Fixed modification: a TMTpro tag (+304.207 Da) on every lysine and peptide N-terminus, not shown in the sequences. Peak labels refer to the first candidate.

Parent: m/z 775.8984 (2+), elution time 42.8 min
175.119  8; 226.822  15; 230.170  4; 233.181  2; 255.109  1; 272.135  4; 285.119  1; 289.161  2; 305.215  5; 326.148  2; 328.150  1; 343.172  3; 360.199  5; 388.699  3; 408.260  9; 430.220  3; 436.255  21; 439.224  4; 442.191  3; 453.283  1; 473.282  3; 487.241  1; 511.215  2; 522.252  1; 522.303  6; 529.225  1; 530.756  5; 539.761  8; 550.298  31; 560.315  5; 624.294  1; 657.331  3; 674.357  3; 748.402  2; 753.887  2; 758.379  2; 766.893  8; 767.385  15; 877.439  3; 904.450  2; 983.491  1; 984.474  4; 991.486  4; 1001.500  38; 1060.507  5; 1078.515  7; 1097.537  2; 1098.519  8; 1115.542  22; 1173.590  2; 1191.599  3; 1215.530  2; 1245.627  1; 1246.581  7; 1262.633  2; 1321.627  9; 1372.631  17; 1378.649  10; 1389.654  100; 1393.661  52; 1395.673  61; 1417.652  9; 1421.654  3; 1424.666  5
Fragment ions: {"175.119": "y1 +R", "289.161": "y2 +N", "360.199": "y3 +A", "473.282": "y4 +I", "560.315": "y5 +S", "674.357": "y6 +N", "904.450": "y8 +ET", "1001.500": "y9 +P", "1115.542": "y10 +N", "436.255": "b1 +M", "550.298": "b2 +N", "877.439": "b5 +PET", "991.486": "b6 +N", "1078.515": "b7 +S", "1191.599": "b8 +I", "1262.633": "b9 +A", "272.135": "y2-NH3", "343.172": "y3-NH3", "657.331": "y6-NH3", "983.491": "y9-H2O", "984.474": "y9-NH3", "1097.537": "y10-H2O", "1098.519": "y10-NH3", "758.379": "b4-H2O", "1060.507": "b7-H2O", "1173.590": "b8-H2O", "408.260": "a1", "522.303": "a2", "766.893": "prec-H2O(2+)", "767.385": "prec-NH3(2+)", "328.150": "int PET", "442.191": "int NPET", "529.225": "int PETNS", "305.215": "cleaved tag"}
Peptide: MNPETNSIANR [confident, 99%]
Formula: C57[13C]7H108N18[15N]2O22S; Calculated monoisotopic mass: 1549.7843 Da; Mass error: -1.3 ppm; Matched intensity: 42%; Cleavages seen: 9 of 10; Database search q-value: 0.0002; Neutral mass: 1549.782 Da

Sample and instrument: Protease: trypsin. MS/MS acquired on Orbitrap Fusion Lumos.